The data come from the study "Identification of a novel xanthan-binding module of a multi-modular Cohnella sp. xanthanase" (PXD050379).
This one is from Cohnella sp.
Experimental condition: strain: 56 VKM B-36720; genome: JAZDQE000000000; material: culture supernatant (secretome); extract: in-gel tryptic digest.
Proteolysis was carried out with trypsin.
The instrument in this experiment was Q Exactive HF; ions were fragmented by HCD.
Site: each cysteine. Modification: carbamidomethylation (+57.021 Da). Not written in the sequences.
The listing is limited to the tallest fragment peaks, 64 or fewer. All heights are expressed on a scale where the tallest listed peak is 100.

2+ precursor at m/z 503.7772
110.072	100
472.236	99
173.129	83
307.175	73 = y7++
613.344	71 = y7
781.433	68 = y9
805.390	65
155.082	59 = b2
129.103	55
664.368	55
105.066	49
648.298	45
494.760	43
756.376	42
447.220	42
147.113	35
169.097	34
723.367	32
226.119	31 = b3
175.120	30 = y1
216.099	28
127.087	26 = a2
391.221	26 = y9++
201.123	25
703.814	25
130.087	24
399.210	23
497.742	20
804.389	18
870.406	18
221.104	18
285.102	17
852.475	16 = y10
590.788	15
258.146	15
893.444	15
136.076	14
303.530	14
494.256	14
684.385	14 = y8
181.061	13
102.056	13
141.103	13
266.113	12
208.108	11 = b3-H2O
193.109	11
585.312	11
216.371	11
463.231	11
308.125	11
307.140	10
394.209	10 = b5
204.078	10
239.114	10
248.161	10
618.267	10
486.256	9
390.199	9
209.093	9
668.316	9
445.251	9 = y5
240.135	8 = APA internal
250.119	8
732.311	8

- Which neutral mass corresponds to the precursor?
  M = (m/z − 1.00728) × 2 = 1005.540 Da.

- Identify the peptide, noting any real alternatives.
  - GPAPAPAAAAGR | high, 99%

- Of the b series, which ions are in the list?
  b2, b3 and b5.

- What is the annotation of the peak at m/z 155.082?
  Ion: b2. m/z: 155.082. Corresponds to the first 2 residues (GP), charge 1+.

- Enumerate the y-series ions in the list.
  y1, y5, y7, y8, y9 and y10.